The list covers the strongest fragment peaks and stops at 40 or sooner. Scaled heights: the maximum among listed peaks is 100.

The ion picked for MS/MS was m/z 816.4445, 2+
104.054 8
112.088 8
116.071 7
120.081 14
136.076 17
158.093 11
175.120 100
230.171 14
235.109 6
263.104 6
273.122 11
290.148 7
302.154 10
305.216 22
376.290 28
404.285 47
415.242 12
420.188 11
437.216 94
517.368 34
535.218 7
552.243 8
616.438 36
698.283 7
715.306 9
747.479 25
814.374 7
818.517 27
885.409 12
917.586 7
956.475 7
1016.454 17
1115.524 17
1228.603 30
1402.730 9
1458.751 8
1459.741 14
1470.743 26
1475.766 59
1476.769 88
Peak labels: {"175.120": "y1", "290.148": "y2", "437.216": "y3", "552.243": "y4", "715.306": "y5", "814.374": "y6", "885.409": "y7", "1016.454": "y8", "1115.524": "y9", "1228.603": "y10", "404.285": "b1", "517.368": "b2", "616.438": "b3", "747.479": "b4", "818.517": "b5", "917.586": "b6", "158.093": "y1-NH3", "273.122": "y2-NH3", "420.188": "y3-NH3", "535.218": "y4-NH3", "698.283": "y5-NH3", "376.290": "a1", "235.109": "int DF-CO", "263.104": "int DF", "302.154": "int VMA", "415.242": "int LVMA", "104.054": "imm. M", "112.088": "imm. R-NH3", "120.081": "imm. F", "136.076": "imm. Y", "305.216": "whole tag"}
Matches: {"[TMTpro]-VLVMAVYDFDR": "99%"}
Mods: a TMTpro tag on the N-terminus; Formula: C69[13C]7H119N15[15N]2O20S; Calculated monoisotopic mass: 1630.8714 Da; Matched intensity: 74%; From protein: Synaptotagmin-5 (Syt5, Q9R0N5); Location: 190-200; Taxon: Mus musculus; Order not shown by the fragments: none

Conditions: The material is from Mus musculus. Sample conditions: material: medial prefrontal cortex. The digesting enzyme was trypsin. Instrument of acquisition: Orbitrap Fusion Lumos.